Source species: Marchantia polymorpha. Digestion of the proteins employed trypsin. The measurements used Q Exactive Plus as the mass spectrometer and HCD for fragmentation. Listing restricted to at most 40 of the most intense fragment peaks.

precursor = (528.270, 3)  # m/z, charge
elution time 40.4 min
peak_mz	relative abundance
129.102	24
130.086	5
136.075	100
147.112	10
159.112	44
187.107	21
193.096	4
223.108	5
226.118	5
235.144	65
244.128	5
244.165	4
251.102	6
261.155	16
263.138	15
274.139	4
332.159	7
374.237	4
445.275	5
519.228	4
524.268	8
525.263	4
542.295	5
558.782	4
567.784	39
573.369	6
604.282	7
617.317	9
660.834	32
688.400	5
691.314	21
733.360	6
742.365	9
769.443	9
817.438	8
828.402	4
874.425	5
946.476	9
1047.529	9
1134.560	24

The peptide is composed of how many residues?
It contains 14 residues.

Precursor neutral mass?
The neutral mass is 1581.788 Da, from (m/z − 1.00728) × 3.

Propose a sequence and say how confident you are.
VYSVSTEEDKAINK
Confidence in the match: 0.99
Lower-ranked matches: none found

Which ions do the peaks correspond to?
y1-H2O at 129.102; y1-NH3 at 130.086; imm(Y) at 136.075; y1 at 147.112; int. SV-CO at 159.112; int. SV at 187.107; int. YS-CO at 223.108; a2 at 235.144; y2-NH3 at 244.128; int. YS at 251.102; y2 at 261.155; b2 at 263.138; int. SVS at 274.139; b3-H2O at 332.159; y3 at 374.237; y4 at 445.275; y9(2+) at 524.268; y10-H2O(2+) at 558.782; y10(2+) at 567.784; y5 at 573.369; y11(2+) at 617.317; y12(2+) at 660.834; y6 at 688.400; y13-H2O(2+) at 733.360; y13(2+) at 742.365; y7 at 817.438; y8 at 946.476; y9 at 1047.529; y10 at 1134.560

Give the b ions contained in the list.
b2.

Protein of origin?
DUF538 family protein (AXG93_4794s1280, A0A176VI96), residues 129 to 142.

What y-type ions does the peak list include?
y1, y2, y3, y4, y5, y6, y7, y8, y9, y10, y11, y12 and y13.